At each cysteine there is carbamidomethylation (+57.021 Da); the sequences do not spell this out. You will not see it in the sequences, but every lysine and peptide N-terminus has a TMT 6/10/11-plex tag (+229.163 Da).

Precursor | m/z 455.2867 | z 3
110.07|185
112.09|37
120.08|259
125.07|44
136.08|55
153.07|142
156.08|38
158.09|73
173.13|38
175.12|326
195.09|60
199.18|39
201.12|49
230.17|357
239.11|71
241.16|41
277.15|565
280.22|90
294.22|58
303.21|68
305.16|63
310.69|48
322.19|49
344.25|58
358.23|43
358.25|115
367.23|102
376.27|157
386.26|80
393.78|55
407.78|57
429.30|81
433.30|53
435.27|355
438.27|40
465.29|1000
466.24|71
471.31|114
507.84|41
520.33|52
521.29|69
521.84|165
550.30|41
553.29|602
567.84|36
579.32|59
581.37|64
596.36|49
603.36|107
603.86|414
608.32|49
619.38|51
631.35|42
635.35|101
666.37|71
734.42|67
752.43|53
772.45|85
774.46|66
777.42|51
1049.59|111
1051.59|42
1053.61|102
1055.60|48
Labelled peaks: 465.29 -> b4++; 230.17 -> whole tag; 435.27 -> y3; 175.12 -> y1; 120.08 -> immonium F; 521.84 -> b5++; 358.25 -> b2++; 158.09 -> y1-NH3; 305.16 -> y2-NH3; 294.22 -> b1++; 407.78 -> b3++; 777.42 -> y6; 322.19 -> y2; 631.35 -> y5-H2O; 550.30 -> y4; 112.09 -> immonium R-NH3
Peptide: KQVDIFR
Match confidence: 0.99
Formula: C57[13C]8H108N14[15N]2O15 | Explained intensity: 39% | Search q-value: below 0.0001 | Source protein: Proteasome activator complex subunit 2 (PSME2, A0ABI7ZZT3) | Protein positions: 15-21 | Species: Felis catus | Precursor neutral mass: 1362.838 Da

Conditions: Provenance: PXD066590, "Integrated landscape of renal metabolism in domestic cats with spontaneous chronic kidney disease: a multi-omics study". Sample organism: Felis catus. Sample details: material: kidney cortex. The proteins were cleaved with trypsin. Spectrometer: Orbitrap Fusion Lumos.